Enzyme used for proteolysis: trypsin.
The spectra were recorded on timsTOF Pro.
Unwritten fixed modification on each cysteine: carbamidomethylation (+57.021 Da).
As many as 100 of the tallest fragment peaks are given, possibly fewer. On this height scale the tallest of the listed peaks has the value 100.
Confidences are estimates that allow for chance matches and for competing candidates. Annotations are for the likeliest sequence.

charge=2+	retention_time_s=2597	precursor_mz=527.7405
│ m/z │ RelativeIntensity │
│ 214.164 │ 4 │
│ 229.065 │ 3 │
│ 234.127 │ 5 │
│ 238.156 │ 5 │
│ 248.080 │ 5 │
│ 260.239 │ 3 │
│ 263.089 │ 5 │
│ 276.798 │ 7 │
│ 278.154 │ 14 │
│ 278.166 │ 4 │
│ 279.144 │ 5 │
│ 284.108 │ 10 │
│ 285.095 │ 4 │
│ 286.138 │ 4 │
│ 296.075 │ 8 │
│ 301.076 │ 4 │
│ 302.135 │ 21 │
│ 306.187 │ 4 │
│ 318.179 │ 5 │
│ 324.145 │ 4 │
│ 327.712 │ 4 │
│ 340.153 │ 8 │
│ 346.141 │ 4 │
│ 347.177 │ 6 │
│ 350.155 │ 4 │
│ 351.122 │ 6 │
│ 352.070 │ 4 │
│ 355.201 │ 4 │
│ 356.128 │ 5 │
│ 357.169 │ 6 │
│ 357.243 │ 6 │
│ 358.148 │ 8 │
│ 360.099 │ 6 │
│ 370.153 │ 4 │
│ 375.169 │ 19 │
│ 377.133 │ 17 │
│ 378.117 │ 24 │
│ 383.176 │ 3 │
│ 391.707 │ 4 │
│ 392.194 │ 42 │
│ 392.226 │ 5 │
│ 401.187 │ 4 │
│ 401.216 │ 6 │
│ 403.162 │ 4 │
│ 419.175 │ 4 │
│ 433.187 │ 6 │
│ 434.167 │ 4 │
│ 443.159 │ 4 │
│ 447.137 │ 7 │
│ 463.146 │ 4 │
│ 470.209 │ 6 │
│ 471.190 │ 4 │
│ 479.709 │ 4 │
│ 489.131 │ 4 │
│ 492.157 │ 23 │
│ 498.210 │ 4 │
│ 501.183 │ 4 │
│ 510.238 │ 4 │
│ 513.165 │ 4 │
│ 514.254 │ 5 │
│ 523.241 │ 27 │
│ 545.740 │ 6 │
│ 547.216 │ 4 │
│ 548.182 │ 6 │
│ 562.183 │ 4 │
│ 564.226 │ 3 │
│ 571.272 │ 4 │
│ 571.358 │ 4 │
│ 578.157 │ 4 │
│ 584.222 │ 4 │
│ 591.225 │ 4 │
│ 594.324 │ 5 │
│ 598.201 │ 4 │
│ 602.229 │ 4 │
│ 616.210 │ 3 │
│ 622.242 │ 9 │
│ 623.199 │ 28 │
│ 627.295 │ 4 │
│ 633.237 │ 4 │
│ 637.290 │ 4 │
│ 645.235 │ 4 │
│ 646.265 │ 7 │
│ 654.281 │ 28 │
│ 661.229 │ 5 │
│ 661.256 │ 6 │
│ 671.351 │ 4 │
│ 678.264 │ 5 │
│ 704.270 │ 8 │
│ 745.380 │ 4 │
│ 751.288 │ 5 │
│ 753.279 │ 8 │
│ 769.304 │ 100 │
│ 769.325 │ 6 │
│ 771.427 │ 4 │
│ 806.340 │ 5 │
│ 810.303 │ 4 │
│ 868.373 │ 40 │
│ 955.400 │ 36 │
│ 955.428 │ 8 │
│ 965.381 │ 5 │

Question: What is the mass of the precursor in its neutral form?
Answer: 1053.466 Da, where the mass equals 2 times (m/z − 1.00728).

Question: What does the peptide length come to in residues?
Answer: It contains 9 residues.

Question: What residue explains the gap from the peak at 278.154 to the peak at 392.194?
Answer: The spacing comes out at 114.040. That corresponds to asparagine (N), residue mass 114.043.

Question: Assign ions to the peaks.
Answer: 278.154 y2 +MK, 392.194 y3 +N, 523.241 y4 +M, 654.281 y5 +M, 769.304 y6 +D, 868.373 y7 +V, 955.400 y8 +S, 375.169 y3-NH3, 751.288 y6-H2O, 302.135 int. SVD, 346.141 int. VDM, 377.133 int. MMN, 378.117 int. DMM, 492.157 int. DMMN

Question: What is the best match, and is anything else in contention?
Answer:
* VSVDMMNMK, secure

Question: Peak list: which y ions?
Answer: y2, y3, y4, y5, y6, y7 and y8.

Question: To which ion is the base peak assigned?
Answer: The identity of the m/z 769.304 peak is y6: the last 6 residues (DMMNMK), charge 1+.